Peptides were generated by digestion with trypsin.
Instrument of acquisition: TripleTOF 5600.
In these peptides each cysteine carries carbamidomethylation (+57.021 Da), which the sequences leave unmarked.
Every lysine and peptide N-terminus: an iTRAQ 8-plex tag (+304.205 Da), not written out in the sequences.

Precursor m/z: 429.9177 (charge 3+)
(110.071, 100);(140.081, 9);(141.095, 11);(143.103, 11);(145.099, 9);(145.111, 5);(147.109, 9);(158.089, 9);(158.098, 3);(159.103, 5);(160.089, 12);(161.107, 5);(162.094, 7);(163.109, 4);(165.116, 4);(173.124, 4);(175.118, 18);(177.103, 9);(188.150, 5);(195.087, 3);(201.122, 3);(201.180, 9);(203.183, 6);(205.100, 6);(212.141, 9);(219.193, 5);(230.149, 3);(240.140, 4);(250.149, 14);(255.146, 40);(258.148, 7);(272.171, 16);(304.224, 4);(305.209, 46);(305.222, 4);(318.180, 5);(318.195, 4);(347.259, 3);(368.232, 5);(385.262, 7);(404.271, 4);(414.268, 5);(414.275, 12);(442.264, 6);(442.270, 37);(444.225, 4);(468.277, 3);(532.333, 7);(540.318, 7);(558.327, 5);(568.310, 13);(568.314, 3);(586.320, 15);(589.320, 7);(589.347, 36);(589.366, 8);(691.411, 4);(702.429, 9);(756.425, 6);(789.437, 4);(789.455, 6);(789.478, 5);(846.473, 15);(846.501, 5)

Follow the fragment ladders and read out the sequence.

Neutral mass 1286.731 Da (precursor m/z 429.9177, 3+).

y ladder from the C-terminus, baseline water + proton = 19.018:
y1 175.118: +156.100 = R
y2 272.171: +97.053 = P
y3 385.262: +113.091 = L/I
y4 532.333: +147.071 = F
y5 589.347: +57.014 = G
y6 702.429: +113.082 = L/I
y7 789.455: +87.026 = S
y8 846.473: +57.018 = G
From the last y ion to the intact peptide (MH+): 441.27 = H with the terminal +304.21

The b series goes from the N-terminus, and its starting value is a proton (1.007):
b1 442.270: +441.263 = H with the terminal +304.21
b3 586.320: +144.050 = a gap (could be G + S, in either order)
b5 756.425: +170.105 = a gap (could be A + V, or G + L/I, in either order)

The match is the peptide HGSLGFLPR. Its calculated mass is 1286.740 Da. The mass differences alone cannot distinguish L from I.

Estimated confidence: firm
Peak assignments: y1 +R 175.118 | y2 +P 272.171 | y3 +L 385.262 | y4 +F 532.333 | y5 +G 589.347 | y6 +L 702.429 | y7 +S 789.455 | y8 +G 846.473 | b1 +H 442.270 | b2(2+) +G 250.149 | b3 +S 586.320 | b5 +LG 756.425 | y1-NH3 158.089 | y2-NH3 255.146 | y3-NH3 368.232 | y4-NH3(2+) 258.148 | b3-H2O 568.314 | a1 414.275 | a3 558.327 | int. SL 201.122 | int. LGF 318.180 | H immonium 110.071